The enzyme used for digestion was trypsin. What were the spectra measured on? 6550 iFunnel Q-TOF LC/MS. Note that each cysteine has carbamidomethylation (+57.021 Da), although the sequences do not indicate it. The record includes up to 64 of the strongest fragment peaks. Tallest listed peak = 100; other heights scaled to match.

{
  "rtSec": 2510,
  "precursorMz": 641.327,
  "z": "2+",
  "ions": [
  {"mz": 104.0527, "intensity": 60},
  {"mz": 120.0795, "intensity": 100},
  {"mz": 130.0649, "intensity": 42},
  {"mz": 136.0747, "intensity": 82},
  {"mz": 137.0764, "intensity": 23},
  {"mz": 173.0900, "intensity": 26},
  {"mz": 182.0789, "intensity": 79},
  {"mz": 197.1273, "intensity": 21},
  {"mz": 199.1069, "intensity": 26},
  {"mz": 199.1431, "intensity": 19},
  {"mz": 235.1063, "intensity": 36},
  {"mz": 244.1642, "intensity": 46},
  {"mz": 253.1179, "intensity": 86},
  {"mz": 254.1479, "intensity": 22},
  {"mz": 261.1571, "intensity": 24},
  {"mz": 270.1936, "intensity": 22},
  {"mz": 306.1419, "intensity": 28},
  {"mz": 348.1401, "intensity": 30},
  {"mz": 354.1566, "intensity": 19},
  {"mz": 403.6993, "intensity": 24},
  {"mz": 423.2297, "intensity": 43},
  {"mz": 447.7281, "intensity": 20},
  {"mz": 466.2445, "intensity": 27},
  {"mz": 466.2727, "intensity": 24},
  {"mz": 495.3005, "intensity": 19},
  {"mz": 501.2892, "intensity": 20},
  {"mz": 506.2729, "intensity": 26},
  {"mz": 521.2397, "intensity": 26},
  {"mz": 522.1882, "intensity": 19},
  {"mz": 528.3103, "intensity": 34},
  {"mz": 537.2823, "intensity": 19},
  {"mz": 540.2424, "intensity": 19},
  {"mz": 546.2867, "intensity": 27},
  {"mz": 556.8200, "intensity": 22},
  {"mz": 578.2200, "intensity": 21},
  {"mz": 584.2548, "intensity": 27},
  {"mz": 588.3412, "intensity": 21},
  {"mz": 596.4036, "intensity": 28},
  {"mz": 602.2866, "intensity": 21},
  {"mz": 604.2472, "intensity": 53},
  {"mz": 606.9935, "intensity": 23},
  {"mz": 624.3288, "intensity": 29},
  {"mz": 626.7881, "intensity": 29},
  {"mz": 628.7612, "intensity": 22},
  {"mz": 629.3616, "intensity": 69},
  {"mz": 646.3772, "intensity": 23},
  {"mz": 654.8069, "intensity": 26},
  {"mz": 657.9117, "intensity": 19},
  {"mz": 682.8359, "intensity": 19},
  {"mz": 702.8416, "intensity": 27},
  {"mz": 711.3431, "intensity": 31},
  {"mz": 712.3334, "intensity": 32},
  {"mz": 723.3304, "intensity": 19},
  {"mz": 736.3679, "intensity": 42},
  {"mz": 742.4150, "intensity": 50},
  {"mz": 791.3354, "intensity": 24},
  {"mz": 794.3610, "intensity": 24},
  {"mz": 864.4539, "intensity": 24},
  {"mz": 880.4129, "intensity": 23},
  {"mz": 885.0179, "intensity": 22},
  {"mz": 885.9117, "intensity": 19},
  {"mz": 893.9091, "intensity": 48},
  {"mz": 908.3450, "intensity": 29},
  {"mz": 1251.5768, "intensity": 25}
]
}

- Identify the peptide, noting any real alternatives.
  LFVGEPVWTAY, almost certain

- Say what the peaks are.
  y1	182.08
y2	253.12
y4	540.24
y6	736.37
b2	261.16
b5	546.29
b7	742.42
y2-H2O	235.11
imm(F)	120.08
imm(Y)	136.07
imm(Y) isotope	137.08

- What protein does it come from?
  Acireductone dioxygenase (ADI1, Q9BV57), residues 148 to 158.

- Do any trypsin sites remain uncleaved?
  Missed cleavages: none.